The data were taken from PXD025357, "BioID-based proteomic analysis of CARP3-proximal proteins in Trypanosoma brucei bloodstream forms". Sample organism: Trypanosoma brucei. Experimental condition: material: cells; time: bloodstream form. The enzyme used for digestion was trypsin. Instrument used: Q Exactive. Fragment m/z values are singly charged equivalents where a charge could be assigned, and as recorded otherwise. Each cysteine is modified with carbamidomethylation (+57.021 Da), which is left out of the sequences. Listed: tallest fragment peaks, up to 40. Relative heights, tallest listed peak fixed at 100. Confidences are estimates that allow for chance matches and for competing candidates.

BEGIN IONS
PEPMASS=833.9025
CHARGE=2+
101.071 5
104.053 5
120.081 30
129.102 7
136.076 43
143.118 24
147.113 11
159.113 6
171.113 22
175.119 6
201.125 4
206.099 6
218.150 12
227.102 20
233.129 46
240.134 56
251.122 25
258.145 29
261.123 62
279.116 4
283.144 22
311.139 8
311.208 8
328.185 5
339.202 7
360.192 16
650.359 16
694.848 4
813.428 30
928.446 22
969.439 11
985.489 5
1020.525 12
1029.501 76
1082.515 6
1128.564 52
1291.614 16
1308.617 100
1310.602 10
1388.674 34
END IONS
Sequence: MFPYVTDYSGFAIR
Chance of being right: 0.99
Alternative assignments: n/a
Formula: C79H111N17O21S | Matched intensity: 56% | Bond coverage: 8 of 13 | Taxon: Trypanosoma brucei
Fragment annotation: 1029.501 is y(9), 261.123 is int. PY, 1128.564 is y(10), 233.129 is int. PY-CO, 136.076 is imm Y, 1388.674 is y(12), 120.081 is imm F, 813.428 is y(7), 251.122 is a(2), 928.446 is y(8), 1291.614 is y(11), 360.192 is int. PYV, 650.359 is y(6), 175.119 is y(1), 104.053 is imm M, 201.125 is int. VT, 279.116 is b(2), 694.848 is y(12) 2+